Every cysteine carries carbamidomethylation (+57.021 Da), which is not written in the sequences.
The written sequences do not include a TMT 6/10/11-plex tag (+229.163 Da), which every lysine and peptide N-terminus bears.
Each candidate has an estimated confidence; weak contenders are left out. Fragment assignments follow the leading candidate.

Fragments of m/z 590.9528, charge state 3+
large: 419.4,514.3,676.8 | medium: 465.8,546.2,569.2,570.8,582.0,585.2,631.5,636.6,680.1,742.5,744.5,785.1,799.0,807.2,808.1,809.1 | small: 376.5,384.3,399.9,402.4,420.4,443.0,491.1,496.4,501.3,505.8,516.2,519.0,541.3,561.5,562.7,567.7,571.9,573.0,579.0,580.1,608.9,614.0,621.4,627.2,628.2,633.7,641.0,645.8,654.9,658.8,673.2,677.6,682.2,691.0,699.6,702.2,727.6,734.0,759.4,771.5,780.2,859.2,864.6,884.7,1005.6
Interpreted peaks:
419.4 → y3
420.4 → y3 iso1
514.3 → b7²⁺
585.2 → parent-H2O³⁺
631.5 → y5
676.8 → b10²⁺
742.5 → b11²⁺ or b5-NH3
744.5 → y6
759.4 → b5
799.0 → b12²⁺
Best hit: GMQVNMDIPDMLR plus a sodium ion in place of a proton (+21.982 Da), site not determined
Reliability: 0.90
Competing matches: none in contention
From protein: Nebulette (Nebl, B7ZCI2)
Organism: Mus musculus

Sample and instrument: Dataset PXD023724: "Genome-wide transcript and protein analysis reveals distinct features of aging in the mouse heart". The sample was taken from Mus musculus. The sample: strain: Diversity Outbred; material: heart; mixed in run: 10 mice of ages 6, 12 and 18 months, both sexes. Digestion enzyme: trypsin. How were the spectra acquired? On Orbitrap Fusion, using CID. Fragments were measured at unit resolution, so match them within 0.5 m/z.